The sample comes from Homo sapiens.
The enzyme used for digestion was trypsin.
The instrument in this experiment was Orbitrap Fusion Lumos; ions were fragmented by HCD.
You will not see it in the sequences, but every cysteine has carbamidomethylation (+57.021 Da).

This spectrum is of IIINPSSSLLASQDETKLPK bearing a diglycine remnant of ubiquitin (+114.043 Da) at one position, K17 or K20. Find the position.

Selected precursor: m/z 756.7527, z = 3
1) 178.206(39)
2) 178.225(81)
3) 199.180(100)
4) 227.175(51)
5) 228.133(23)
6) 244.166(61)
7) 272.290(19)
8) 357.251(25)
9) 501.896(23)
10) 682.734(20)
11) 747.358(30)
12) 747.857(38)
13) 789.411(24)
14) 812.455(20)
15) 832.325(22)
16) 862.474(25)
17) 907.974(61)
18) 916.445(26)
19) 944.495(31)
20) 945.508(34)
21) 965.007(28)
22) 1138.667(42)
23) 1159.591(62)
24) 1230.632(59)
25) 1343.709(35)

The peptide is IIINPSSSLLASQDETK[GG]LPK, with the modification on K17. Supporting ion data: y2 at 244.166 and y3 at 357.251. Fit: K17, not K20.

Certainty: very high, 99%
Peaks accounted for:
199.180 a2
227.175 b2
228.133 int. IN
244.166 y2
357.251 y3
812.455 b8
907.974 y16^2
944.495 y7
965.007 y17^2
1159.591 y9
1230.632 y10
1343.709 y11